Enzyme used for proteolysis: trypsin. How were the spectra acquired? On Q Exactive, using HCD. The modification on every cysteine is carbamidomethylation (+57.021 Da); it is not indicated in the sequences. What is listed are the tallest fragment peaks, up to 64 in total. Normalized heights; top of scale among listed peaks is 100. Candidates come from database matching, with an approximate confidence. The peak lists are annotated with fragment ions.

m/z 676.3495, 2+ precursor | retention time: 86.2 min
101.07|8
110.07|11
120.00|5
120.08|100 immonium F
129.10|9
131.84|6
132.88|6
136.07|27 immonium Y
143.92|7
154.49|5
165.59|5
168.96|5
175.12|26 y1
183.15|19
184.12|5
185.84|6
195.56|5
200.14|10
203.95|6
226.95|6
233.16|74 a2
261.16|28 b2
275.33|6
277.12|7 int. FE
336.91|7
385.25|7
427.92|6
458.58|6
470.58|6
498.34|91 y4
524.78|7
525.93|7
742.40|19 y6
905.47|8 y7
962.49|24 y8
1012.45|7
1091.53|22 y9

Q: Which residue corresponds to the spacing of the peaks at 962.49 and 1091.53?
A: The two peaks differ by 129.04; this matches glutamate (E), residue mass 129.04.

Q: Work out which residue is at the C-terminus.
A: R = arginine.

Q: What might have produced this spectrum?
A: LFEGYEDPLIR
Confidence: 99%

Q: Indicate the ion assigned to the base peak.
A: The ion observed at m/z 120.08 is immonium F. It represents the immonium ion of phenylalanine.

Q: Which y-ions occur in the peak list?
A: y1, y4, y6, y7, y8 and y9.

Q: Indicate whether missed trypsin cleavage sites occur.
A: Zero missed sites.

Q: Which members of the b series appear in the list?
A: b2.